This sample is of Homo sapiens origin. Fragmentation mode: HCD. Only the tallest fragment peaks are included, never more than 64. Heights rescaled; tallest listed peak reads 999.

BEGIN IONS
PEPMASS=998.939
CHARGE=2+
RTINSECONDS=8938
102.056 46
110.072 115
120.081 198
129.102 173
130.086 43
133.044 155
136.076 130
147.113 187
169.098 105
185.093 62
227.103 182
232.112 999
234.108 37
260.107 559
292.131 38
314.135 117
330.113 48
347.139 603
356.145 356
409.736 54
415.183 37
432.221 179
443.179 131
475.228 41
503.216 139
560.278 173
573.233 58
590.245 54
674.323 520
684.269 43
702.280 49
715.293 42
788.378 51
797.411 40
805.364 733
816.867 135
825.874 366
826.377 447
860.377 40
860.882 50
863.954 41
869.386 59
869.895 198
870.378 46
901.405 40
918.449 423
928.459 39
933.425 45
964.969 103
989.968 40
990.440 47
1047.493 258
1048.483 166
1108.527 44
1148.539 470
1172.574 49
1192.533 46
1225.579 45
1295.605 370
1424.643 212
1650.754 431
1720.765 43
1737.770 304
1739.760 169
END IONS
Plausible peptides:
* C(cam)VSPEEFTEIMNQREQ, 99%
Mods: carbamidomethylation on C1 | Calculated monoisotopic mass: 1995.8666 Da | Protein: Hydroxymethylglutaryl-CoA synthase, mitochondrial (HMGCS2, P54868) | Position in protein: 454-469 | Taxon: Homo sapiens | Neutral mass: 1995.863 Da | Order not fixed by the main ion series: C1-V2, P4-E5, R14-Q16
Assigned peaks: 102.056 [immonium E], 120.081 [immonium F], 133.044 [a1], 185.093 [int SP], 227.103 [int PE], 232.112 [a2], 260.107 [b2], 314.135 [int SPE], 347.139 [b3], 356.145 [int PEE], 432.221 [y3], 443.179 [int SPEE], 503.216 [int PEEF], 560.278 [y4], 573.233 [b5], 674.323 [y5], 684.269 [b6-H2O], 702.280 [b6], 805.364 [y6], 816.867 [y13-H2O²⁺], 825.874 [y13²⁺], 826.377 [y13²⁺ 13C], 860.377 [y14-H2O²⁺], 860.882 [y14-NH3²⁺], 869.386 [y14²⁺], 918.449 [y7], 990.440 [precursor-NH3²⁺], 1047.493 [y8], 1148.539 [y9], 1192.533 [b10], 1295.605 [y10], 1424.643 [y11], 1650.754 [y13], 1720.765 [y14-NH3], 1737.770 [y14]